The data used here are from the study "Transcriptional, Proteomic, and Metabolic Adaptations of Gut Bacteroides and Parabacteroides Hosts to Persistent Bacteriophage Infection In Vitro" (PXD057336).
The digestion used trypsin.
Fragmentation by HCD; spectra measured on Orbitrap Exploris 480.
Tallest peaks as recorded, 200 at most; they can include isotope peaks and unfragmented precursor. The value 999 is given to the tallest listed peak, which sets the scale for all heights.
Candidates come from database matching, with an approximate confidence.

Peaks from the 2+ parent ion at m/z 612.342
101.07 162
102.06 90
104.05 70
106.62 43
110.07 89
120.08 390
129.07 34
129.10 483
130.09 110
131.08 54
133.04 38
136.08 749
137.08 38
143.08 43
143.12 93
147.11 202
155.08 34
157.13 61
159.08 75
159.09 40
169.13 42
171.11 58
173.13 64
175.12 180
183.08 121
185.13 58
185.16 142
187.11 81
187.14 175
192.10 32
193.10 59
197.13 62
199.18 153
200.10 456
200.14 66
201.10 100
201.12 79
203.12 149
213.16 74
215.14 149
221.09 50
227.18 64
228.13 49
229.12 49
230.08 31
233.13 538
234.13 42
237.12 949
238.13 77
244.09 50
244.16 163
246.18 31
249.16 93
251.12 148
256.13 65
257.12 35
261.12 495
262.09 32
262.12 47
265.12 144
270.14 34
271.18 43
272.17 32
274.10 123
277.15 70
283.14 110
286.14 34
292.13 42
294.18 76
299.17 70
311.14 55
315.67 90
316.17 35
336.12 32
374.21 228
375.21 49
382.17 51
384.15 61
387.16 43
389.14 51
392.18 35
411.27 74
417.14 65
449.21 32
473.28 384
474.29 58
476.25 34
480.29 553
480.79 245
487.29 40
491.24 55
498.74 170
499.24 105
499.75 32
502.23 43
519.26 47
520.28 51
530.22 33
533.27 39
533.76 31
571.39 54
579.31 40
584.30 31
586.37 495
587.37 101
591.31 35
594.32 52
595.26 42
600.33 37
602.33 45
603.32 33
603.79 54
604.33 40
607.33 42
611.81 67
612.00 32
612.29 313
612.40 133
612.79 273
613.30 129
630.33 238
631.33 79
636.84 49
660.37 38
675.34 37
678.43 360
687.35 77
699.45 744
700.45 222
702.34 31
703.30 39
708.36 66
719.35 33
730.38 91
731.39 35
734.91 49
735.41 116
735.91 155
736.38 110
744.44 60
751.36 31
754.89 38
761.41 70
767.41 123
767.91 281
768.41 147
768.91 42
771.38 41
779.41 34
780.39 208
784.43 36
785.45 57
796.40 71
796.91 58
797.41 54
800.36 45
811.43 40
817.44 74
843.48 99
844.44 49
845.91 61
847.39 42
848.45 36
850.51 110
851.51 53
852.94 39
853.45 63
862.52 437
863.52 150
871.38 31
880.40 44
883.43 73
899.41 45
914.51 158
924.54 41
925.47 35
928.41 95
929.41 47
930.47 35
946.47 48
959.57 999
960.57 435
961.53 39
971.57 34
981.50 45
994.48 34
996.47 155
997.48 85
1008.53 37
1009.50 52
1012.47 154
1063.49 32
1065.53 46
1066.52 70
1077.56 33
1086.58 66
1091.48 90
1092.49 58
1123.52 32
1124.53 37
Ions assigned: [(175.12, "y1+"), (473.28, "y4+"), (586.37, "y5+"), (699.45, "y6+"), (862.52, "y7+"), (959.57, "y8+"), (480.29, "y8++"), (265.12, "b2+"), (271.18, "y2-NH3+"), (237.12, "a2+"), (299.17, "IGQ internal"), (374.21, "PYL internal"), (487.29, "PYLI internal"), (101.07, "imm Q"), (136.08, "imm Y"), (137.08, "imm Y isotope"), (238.13, "a2+ isotope"), (375.21, "PYL internal isotope"), (474.29, "y4+ isotope"), (480.79, "y8++ isotope"), (587.37, "y5+ isotope"), (700.45, "y6+ isotope"), (863.52, "y7+ isotope"), (960.57, "y8+ isotope")]
Rank 1: TYPYLIGQIR (confident)
Modifications: none
Chemical formula: C58H90N14O15
Calculated monoisotopic mass: 1222.6710 Da
Explained intensity: 34%
Backbone bonds with an ion: 6 of 9
Likely co-fragmented peptide: YGDDHVIAGYIPSAMPK (3+, m/z 611.97): y1+ 147.11, b2+ 221.09, y2+ 244.16, b3+ 336.12, y5+ 533.27, y6+ 630.33, b7+ 800.36, b9+ 928.41, b10+ 1091.48